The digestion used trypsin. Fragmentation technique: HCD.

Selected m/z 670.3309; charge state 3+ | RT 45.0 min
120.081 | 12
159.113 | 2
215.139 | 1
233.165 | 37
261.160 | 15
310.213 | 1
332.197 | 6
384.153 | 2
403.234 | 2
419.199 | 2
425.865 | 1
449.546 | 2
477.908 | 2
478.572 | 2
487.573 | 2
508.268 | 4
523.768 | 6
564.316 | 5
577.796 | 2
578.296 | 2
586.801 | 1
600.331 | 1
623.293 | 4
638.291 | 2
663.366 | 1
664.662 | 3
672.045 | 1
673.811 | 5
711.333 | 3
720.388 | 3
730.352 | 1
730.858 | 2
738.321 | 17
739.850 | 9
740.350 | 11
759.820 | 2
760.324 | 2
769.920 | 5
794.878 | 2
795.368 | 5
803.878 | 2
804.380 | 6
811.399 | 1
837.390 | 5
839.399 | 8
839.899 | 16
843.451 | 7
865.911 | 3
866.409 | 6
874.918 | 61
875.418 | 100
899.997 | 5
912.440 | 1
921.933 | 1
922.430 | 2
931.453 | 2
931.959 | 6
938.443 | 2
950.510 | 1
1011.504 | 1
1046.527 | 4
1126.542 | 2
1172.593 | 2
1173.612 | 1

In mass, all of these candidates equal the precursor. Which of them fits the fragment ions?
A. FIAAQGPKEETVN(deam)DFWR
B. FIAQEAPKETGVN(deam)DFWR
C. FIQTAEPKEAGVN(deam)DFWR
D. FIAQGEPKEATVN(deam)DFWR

A, FIAAQGPKEETVN(deam)DFWR.

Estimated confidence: 0.99
Labelled peaks:
875.418 → y15++ isotope
874.918 → y15++
233.165 → a2
738.321 → y5
839.899 → y14++ isotope
261.160 → b2
120.081 → F immonium
740.350 → y12++ isotope
739.850 → y12++
839.399 → y14++
332.197 → b3
866.409 → y15-NH3++
795.368 → y13-NH3++
837.390 → y6
623.293 → y4
508.268 → y3
865.911 → y15-H2O++
711.333 → y11++
664.662 → precursor-NH3+++
803.878 → y13++
931.453 → y16++
938.443 → y7
794.878 → y13-H2O++
419.199 → y6++
1172.593 → b11
578.296 → b11-H2O++ isotope
403.234 → b4
577.796 → b11-H2O++
586.801 → b11++